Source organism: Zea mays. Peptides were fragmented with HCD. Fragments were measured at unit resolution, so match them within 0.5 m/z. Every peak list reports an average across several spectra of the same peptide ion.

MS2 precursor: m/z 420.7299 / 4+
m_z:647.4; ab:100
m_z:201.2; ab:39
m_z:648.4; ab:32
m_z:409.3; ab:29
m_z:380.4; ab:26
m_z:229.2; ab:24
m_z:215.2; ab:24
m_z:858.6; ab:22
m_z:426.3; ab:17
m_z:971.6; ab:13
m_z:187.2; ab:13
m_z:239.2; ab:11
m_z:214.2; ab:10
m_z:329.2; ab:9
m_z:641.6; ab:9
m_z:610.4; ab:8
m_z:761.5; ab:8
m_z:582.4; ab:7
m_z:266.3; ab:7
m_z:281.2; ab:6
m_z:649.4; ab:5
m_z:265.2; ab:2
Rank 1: VDLAPGGVNPLHTHPR - high, 90%
Chemical formula: C74H118N24O21; Matched intensity: 56%
Explained peaks: y3 = 409.3, y5 = 647.4, y8 = 971.6, y12++ = 641.6, b2 = 215.2, b7 = 610.4, a2 = 187.2, a7 = 582.4, y5 13C = 648.4